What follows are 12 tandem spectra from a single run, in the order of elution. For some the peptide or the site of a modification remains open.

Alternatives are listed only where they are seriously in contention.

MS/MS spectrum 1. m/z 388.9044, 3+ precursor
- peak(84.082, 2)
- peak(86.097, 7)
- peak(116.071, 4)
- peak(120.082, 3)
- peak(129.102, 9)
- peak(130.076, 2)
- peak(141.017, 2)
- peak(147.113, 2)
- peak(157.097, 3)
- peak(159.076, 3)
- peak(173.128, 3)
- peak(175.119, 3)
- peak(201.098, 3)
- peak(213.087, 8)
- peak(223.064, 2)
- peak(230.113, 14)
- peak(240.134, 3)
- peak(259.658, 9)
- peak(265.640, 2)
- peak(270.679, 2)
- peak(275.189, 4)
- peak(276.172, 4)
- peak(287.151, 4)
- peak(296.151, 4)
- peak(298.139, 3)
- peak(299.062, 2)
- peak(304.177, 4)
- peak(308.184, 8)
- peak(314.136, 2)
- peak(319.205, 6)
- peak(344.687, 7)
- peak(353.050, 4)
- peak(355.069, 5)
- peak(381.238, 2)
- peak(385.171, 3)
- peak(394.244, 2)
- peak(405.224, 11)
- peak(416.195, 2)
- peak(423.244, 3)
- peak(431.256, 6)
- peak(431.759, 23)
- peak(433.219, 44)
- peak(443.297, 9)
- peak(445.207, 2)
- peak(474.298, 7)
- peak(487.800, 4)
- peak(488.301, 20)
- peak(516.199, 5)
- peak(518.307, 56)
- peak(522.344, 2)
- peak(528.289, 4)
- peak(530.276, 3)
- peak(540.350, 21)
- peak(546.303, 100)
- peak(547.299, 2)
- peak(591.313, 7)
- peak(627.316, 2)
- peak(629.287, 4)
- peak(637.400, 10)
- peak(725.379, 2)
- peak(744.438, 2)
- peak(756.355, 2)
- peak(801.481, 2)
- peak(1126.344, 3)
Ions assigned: 540.35: y5; 637.40: y6; 129.10: y1-H2O; 443.30: y4; 474.30: y9-NH3++; 86.10: imm. L/I; 319.21: y6++; 270.68: y5++; 147.11: y1; 84.08: imm. K-NH3
Leading candidate: EAIITPPPAKK (50%)

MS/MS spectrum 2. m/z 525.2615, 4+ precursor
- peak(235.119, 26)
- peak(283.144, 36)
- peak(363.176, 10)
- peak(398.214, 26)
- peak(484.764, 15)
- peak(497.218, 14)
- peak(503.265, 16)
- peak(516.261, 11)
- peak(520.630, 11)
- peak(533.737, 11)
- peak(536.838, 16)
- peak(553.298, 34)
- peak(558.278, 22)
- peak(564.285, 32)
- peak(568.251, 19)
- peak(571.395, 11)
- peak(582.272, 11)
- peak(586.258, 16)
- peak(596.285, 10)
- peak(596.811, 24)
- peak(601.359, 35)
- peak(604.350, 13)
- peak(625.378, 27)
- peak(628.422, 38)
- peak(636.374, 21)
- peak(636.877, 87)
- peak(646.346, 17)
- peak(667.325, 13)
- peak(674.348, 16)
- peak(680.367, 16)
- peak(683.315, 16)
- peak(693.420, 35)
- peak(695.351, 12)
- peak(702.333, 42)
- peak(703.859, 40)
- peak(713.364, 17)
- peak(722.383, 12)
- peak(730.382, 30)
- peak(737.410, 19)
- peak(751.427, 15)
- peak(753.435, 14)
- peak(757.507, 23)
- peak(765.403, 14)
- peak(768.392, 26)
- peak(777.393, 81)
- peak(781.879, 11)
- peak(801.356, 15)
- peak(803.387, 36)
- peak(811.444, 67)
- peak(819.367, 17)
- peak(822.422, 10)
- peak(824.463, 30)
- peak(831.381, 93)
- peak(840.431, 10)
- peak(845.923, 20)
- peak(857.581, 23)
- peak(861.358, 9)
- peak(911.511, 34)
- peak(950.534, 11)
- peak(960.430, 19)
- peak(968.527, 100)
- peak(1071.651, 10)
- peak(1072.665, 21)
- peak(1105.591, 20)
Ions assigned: 968.53: y10; 777.39: y15++; 703.86: y14++; 283.14: a2; 911.51: y9; 553.30: y11++; 564.29: y16+++; 625.38: y6; 398.21: y4; 768.39: y15-H2O++; 596.81: y12++; 1105.59: y11; 845.92: y16++; 646.35: y13++; 683.32: int(PHFDVS); 484.76: y10++; 753.44: y7; 695.35: y14-NH3++; 596.29: int(PHFDV)
Leading candidate: YFPHFDVSHGSAQVKGHGK (99%)
Mods: none
Elemental formula: C96H136N28O26
Share of listed intensity explained: 36%
Cleavage: one end was not made by the enzyme

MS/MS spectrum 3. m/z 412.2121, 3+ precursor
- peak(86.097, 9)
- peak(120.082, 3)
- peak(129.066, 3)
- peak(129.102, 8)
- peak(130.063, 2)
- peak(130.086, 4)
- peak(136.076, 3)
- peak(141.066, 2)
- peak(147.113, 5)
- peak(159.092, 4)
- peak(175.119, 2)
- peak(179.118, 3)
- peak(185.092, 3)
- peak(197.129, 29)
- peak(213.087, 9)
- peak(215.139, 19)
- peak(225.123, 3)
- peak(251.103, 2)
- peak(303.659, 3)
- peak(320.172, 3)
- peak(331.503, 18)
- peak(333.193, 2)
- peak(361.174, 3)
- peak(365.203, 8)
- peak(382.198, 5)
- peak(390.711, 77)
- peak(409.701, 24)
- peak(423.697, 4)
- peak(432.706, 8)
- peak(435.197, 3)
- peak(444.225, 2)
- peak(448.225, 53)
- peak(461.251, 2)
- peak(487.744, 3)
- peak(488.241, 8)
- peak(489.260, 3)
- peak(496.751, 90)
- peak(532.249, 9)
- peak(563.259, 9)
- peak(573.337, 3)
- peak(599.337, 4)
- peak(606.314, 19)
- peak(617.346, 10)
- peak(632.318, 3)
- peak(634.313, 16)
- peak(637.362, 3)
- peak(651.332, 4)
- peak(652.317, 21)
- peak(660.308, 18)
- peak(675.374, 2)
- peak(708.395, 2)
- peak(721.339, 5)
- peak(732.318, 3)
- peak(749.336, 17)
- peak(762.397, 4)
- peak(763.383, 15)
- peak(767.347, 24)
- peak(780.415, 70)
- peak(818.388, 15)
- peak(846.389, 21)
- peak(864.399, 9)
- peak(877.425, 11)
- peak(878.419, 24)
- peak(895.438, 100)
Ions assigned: 895.44: y6; 496.75: y7++; 390.71: y5++; 780.42: y5; 448.23: y6++; 878.42: y6-NH3; 846.39: int(PDYRQW); 215.14: a2; 331.50: y7+++; 660.31: int(PDYRQ); 634.31: int(YRQW); 763.38: y5-NH3; 877.43: y6-H2O; 617.35: y4; 532.25: int(PDYR); 213.09: int(PD); 86.10: imm. L/I; 563.26: int(DYRQ); 488.24: y7-NH3++; 129.10: y1-H2O; 147.11: y1; 382.20: y5-NH3++; 159.09: imm. W; 130.09: y1-NH3; 435.20: int(DYR); 185.09: int(PD-CO); 136.08: imm. Y; 225.12: b2-H2O; 487.74: y7-H2O++; 320.17: int(YR); 444.23: y3-NH3; 461.25: y3; 333.19: y2
Leading candidate: ELPDYRQWK (99%)
Mods: none
Elemental formula: C57H83N15O16
Share of listed intensity explained: 73%
Source protein: NADH dehydrogenase [ubiquinone] 1 beta subcomplex subunit 3 (Ndufb3, Q9CQZ6)
Cleavage: one end was not made by the enzyme

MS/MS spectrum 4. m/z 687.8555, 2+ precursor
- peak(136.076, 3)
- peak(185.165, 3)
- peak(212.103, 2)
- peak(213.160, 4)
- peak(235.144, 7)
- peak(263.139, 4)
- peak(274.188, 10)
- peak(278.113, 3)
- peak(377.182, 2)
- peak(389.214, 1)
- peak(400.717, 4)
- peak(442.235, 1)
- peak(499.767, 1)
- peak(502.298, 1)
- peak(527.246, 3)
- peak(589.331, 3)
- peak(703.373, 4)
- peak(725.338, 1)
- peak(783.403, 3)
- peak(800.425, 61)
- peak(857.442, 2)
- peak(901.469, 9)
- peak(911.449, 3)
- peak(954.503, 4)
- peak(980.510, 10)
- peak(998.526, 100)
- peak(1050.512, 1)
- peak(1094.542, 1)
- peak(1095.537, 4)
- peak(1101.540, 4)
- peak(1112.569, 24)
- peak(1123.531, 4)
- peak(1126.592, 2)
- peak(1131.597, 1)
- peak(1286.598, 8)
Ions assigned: 998.53: y9; 800.43: y7; 1112.57: y10; 274.19: y2; 980.51: y9-H2O; 901.47: y8; 235.14: a2; 703.37: y6; 263.14: b2; 1095.54: y10-NH3; 400.72: y7++; 527.25: int(PNSLD); 136.08: imm. Y; 278.11: int(YN); 589.33: y5; 783.40: y7-NH3; 377.18: b3; 212.10: int(NP); 499.77: y9++; 389.21: y3; 442.24: y8-H2O++; 502.30: y4
Leading candidate: VYNPTPNSLDVR (99%)
Mods: none
Elemental formula: C60H95N17O20
Share of listed intensity explained: 87%
Source protein: Collagen alpha-1(XII) chain (Col12a1, Q60847)
Cleavage: one end was not made by the enzyme

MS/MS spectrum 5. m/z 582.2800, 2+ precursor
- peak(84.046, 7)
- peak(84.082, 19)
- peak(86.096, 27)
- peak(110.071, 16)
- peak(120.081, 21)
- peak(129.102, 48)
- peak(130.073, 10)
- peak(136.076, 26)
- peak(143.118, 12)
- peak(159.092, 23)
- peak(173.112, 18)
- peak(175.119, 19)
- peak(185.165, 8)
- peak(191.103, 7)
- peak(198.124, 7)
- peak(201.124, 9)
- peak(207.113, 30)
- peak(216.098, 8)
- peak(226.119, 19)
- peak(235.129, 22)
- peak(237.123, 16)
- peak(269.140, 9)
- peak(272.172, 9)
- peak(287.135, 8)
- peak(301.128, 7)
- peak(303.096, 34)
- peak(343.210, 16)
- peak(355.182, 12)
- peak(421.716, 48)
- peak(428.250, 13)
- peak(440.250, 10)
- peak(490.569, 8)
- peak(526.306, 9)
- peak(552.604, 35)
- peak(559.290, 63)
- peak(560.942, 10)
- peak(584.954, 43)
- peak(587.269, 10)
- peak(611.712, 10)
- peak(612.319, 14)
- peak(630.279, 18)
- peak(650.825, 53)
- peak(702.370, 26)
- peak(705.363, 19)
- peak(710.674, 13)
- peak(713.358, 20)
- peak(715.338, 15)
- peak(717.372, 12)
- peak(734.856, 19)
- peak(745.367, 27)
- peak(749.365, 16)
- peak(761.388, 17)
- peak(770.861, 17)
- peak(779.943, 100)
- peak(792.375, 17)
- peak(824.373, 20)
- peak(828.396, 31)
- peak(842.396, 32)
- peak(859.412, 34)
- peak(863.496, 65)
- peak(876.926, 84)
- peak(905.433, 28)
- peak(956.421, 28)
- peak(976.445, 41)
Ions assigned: 559.29: b5; 859.41: b7; 956.42: b8-NH3; 745.37: b6; 86.10: imm. L/I; 159.09: imm. W; 84.08: imm. K-NH3; 428.25: b4; 717.37: a6; 287.14: y3-H2O; 191.10: y2
Leading candidate: KLGEMWNNTA (85%)
Mods: none
Elemental formula: C50H78N14O16S
Share of listed intensity explained: 17%
Cleavage: one end was not made by the enzyme

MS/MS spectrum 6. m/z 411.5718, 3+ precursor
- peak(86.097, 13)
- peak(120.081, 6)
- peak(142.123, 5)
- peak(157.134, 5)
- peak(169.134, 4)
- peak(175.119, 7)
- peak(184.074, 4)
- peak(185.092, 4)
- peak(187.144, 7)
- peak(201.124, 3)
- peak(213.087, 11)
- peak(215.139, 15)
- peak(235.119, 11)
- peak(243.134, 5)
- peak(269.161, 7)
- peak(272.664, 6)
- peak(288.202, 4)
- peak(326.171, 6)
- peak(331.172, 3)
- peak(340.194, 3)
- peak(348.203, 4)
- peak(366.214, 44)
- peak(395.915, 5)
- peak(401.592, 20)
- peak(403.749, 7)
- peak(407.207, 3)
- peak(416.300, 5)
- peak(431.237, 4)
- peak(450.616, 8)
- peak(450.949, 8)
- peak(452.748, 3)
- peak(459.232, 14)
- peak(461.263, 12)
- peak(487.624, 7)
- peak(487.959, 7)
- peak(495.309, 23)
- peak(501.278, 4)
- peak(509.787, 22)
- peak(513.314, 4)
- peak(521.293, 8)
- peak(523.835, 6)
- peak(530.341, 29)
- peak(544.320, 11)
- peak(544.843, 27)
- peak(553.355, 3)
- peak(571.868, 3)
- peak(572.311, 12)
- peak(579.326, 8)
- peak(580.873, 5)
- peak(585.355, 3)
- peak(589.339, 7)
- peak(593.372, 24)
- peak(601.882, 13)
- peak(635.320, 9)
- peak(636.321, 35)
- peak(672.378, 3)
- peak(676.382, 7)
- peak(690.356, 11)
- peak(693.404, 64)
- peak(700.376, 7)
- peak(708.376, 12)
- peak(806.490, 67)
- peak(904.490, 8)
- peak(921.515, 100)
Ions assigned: 921.52: y7; 806.49: y6; 693.40: y5; 530.34: y4; 509.79: y8++; 215.14: b2; 86.10: imm. L/I; 461.26: y7++; 213.09: int(PD); 904.49: y7-NH3; 187.14: a2; 403.75: y6++; 676.38: y5-NH3; 175.12: y1; 326.17: int(PDL); 416.30: y3; 288.20: y2; 513.31: y4-NH3; 501.28: y8-NH3++; 185.09: int(PD-CO); 340.19: y8+++; 452.75: y7-NH3++
Leading candidate: LTPDLYNKLR (99%)
Mods: none
Elemental formula: C56H93N15O16
Share of listed intensity explained: 49%
Source protein: Creatine kinase M-type (Ckm, P07310)
Cleavage: one end was not made by the enzyme

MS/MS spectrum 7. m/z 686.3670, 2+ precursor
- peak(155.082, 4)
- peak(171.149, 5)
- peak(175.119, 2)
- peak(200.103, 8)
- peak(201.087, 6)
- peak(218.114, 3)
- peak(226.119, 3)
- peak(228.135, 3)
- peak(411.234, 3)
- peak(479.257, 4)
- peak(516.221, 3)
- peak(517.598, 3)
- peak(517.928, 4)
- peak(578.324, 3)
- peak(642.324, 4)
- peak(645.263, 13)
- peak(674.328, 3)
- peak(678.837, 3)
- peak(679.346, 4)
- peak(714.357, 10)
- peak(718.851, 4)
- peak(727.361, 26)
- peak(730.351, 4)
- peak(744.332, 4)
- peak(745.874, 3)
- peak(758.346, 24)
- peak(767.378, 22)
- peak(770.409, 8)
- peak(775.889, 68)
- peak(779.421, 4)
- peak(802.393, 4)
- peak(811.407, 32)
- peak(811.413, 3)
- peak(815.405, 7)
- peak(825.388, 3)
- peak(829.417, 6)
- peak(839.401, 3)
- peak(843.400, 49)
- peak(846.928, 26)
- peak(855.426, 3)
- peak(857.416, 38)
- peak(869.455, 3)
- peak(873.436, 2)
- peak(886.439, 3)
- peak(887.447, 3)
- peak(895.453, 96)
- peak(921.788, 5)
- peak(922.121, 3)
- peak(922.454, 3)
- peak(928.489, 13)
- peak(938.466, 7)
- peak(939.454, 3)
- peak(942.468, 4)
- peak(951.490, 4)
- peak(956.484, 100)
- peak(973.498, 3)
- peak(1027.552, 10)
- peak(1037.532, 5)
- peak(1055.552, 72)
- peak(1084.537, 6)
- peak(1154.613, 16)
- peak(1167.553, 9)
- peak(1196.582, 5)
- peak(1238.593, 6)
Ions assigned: 956.48: b8; 1055.55: b9; 843.40: b7; 1154.61: b10; 928.49: a8; 714.36: b6; 1027.55: a9; 200.10: y2-H2O; 938.47: b8-H2O; 815.41: a7; 201.09: y2-NH3; 1037.53: b9-H2O; 171.15: a2; 825.39: b7-H2O; 218.11: y2; 939.45: b8-NH3; 516.22: int(SQYH)
Leading candidate: VVSQYHELVVQA (70%)

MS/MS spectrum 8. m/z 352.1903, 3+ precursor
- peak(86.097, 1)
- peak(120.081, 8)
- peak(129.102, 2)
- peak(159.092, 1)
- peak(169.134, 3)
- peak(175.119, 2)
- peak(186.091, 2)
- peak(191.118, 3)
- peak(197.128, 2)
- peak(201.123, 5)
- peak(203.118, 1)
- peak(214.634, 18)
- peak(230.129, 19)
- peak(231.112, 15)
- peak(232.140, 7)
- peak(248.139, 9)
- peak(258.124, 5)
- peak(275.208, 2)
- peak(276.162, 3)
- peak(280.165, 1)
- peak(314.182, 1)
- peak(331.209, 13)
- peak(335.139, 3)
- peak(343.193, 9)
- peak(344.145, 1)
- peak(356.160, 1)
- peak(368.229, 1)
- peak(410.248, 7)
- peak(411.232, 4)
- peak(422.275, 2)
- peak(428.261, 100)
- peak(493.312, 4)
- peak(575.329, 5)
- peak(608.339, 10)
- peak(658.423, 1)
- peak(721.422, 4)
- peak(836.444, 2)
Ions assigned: 608.34: y5; 120.08: imm. F; 721.42: y6; 493.31: y4; 191.12: a2; 129.10: y1-H2O; 422.28: y3; 836.44: y7; 275.21: y2; 86.10: imm. L/I
Leading candidate: AFDLDAFKK (90%)
Mods: none
Elemental formula: C50H75N11O14
Share of listed intensity explained: 13%
Source protein: 2-oxoglutarate dehydrogenase complex component E1 (Ogdh, Q60597)
Cleavage: one end was not made by the enzyme

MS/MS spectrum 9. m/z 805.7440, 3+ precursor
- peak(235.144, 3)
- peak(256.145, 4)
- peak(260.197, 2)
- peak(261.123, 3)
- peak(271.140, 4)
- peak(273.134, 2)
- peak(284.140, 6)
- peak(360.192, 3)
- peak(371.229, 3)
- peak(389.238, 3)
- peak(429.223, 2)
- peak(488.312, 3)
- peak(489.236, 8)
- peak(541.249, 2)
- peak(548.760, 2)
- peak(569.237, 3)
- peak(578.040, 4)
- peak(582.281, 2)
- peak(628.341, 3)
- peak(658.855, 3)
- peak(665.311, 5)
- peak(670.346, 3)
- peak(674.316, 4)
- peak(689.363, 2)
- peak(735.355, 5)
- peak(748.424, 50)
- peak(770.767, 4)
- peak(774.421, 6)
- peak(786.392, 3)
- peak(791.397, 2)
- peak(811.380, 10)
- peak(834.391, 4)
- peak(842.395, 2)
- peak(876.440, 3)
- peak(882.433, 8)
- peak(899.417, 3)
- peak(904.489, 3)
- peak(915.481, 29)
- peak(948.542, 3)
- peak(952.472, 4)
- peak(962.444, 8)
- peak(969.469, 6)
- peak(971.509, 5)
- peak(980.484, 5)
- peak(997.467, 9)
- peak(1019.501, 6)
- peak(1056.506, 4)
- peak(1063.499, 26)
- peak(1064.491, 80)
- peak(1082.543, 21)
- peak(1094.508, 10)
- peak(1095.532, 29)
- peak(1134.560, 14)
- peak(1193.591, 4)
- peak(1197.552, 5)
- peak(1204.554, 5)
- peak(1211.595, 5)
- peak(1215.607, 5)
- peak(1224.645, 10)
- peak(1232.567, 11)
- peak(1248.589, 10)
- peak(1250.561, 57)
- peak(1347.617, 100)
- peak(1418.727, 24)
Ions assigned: 748.42: y6; 915.48: y15++; 1418.73: y12; 1224.65: y10; 489.24: int(PYVE); 665.31: b6-H2O; 735.36: int(PWKGHE); 971.51: y16-NH3++; 834.39: b14++; 271.14: b3; 948.54: y8; 569.24: b5-NH3; 488.31: y4; 371.23: y3-H2O; 360.19: int(PYV); 389.24: y3; 260.20: y2
Leading candidate: GVNWEPWKGHEFSIPYVELK (90%)
Mods: none
Elemental formula: C116H163N27O30
Share of listed intensity explained: 24%
Source protein: Tenascin-N (Tnn, Q80Z71)
Cleavage: one end was not made by the enzyme

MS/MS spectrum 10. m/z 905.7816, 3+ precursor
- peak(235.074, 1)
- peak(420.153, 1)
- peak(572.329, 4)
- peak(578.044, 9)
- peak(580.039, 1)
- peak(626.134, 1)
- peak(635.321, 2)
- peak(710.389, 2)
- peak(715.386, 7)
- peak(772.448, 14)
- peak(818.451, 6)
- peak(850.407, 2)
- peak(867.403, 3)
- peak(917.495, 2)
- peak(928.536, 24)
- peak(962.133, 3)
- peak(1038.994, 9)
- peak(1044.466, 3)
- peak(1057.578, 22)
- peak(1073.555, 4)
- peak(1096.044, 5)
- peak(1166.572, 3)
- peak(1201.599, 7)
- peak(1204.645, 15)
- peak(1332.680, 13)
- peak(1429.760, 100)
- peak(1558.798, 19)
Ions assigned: 1429.76: y13; 928.54: y8; 1057.58: y9; 1558.80: y14; 1204.65: y10; 772.45: y6; 715.39: y13++; 572.33: y4; 420.15: b4; 235.07: b2
Leading candidate: M[+15.9949]SANPLENNGIEPGAFEGVTVFHIR (90%)
Mods: oxidation on M1
Elemental formula: C119H183N33O38S
Share of listed intensity explained: 73%
Source protein: Asporin (Aspn, Q99MQ4)
Cleavage: one end was not made by the enzyme

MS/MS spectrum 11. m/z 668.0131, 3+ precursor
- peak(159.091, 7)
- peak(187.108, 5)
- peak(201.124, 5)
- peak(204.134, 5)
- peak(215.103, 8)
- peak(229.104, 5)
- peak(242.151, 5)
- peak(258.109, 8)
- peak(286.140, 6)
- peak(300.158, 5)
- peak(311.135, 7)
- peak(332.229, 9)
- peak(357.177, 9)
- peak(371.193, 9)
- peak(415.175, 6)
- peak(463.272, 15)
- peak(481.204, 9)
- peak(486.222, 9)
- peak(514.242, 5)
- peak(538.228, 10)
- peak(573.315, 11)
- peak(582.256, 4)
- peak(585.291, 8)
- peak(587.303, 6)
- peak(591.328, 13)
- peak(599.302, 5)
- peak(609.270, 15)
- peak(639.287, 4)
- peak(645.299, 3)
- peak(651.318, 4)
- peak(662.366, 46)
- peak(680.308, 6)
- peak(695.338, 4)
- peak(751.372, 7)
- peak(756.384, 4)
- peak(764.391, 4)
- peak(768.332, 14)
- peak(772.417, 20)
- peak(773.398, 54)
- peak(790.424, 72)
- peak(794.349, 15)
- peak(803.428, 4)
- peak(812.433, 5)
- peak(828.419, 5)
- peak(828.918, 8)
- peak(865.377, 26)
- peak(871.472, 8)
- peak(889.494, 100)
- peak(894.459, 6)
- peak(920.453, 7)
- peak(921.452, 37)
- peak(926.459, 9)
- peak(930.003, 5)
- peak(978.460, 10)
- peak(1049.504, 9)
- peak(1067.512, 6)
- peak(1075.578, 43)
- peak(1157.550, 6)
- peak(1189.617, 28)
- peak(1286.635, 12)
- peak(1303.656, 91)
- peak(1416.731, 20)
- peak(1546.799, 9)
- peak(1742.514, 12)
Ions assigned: 889.49: y8; 1303.66: y11; 790.42: y7; 773.40: y13++; 662.37: y6; 1075.58: y9; 1189.62: y10; 1416.73: y12; 463.27: y4; 591.33: y5; 1286.64: y11-NH3; 371.19: int(LQE); 357.18: int(DLQ); 486.22: int(DLQE); 332.23: y3; 926.46: b8; 258.11: int(QE); 828.92: y14-NH3++; 585.29: b5; 215.10: b2; 159.09: imm. W; 415.18: int(NNW); 242.15: int(LQ); 514.24: int(NNWV); 204.13: y2; 828.42: y14-H2O++; 187.11: a2; 764.39: y13-H2O++
Leading candidate: VDLQEINNWVQAQMKGK isolated at M+1 (99%)
Mods: none
Elemental formula: C87H141N25O27S
Share of listed intensity explained: 66%

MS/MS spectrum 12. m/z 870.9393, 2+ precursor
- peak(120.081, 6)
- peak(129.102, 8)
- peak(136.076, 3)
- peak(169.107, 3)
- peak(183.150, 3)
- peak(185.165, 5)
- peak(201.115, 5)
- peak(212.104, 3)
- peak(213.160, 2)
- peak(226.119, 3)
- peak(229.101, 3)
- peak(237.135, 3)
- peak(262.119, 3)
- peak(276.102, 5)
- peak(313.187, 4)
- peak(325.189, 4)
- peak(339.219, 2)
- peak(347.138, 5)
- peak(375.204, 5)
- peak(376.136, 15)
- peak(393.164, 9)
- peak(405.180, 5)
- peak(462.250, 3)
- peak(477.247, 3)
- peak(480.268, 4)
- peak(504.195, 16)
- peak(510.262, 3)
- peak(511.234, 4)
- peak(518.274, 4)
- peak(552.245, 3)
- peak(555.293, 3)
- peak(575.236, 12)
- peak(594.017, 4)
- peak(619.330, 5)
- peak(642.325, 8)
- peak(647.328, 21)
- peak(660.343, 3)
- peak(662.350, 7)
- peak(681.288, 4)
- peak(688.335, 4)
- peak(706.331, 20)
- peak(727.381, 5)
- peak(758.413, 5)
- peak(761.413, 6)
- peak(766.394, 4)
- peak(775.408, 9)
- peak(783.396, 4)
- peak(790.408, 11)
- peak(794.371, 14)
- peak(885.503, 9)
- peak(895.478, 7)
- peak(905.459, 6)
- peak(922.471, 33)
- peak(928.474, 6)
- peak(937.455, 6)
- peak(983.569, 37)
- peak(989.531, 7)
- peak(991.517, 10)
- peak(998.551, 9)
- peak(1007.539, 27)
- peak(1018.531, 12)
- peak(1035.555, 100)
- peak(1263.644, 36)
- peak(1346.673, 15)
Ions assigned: 1035.56: b8; 1263.64: b10; 922.47: b7; 647.33: b5; 706.33: y6; 504.20: int(PMM[+15.9949]Q); 376.14: int(PMM[+15.9949]); 1018.53: b8-NH3; 575.24: int(PMM[+15.9949]QA); 775.41: b6; 120.08: imm. F; 405.18: int(FEQ); 347.14: int(M[+15.9949]QA); 313.19: y3-H2O; 518.27: b8++; 552.25: int(FEQF)
Leading candidate: KIEFEQFLPMM[+15.9949]QAI (65%)

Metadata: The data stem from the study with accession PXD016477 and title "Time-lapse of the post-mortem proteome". Sampled organism(s): Mus musculus. This study follows the proteome of the mouse mandible (dentary) through post-mortem time to see which cellular pathways persist or change after death. Dentaries from adult male mice kept at 21 °C after death were collected at 1, 3, 6, 24, 96, 168 and 720 h post-mortem, with three or four dentaries per time point, and compared by label-free spectral counting. Dentaries cleaned, crushed, HCl-demineralised; pellet resuspended in ammonium bicarbonate/DTT/urea, trypsin digested; nano-LC C18 120 min gradient on Q Exactive, DDA top-10, label-free spectral counting. Sample conditions: strain: CBB6F1; material: mandible (dentary); genotype: wild type; treatment: post-mortem at 21 °C; time: 24 h post-mortem. Enzymatic digestion was performed using trypsin. Data were collected on Q Exactive.